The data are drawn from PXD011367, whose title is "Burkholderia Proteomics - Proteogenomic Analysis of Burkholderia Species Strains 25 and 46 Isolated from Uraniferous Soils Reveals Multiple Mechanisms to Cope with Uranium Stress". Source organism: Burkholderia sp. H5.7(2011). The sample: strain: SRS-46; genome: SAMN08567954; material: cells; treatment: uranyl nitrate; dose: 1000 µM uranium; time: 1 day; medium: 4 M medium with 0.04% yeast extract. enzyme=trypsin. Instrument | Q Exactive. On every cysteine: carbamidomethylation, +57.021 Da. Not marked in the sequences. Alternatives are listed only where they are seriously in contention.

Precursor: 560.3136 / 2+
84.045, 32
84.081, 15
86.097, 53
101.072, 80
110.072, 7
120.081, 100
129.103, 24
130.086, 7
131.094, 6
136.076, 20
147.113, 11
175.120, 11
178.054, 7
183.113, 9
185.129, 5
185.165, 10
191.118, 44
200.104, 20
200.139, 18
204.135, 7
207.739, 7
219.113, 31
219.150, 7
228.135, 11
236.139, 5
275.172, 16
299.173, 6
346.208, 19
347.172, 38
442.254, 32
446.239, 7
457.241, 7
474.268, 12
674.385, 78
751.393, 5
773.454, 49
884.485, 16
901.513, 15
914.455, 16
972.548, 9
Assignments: Q-NH3 immonium (84.045), K-NH3 immonium (84.081), L/I immonium (86.097), Q immonium (101.072), F immonium (120.081), y1-H2O (129.103), y1-NH3 (130.086), y1 (147.113), a2 (191.118), internal-AQ (200.104), y2-H2O (200.139), b2 (219.113), internal-QV (228.135), y3 (275.172), internal-AQV (299.173), y4 (346.208), b3 (347.172), y9-H2O++ (442.254), b4 (446.239), y5-NH3 (457.241), y5 (474.268), y7 (674.385), y8 (773.454), y9-NH3 (884.485), y9 (901.513), y10 (972.548)
Candidate sequences:
* FAQVLSQAGAK: secure, 99%
Mods: none; Molecular formula: C50H82N14O15; Error: +3.8 ppm; Share of listed intensity explained: 86%; Cleavages seen: 8 of 10; Order taken from the database: L5-S6, G9-A10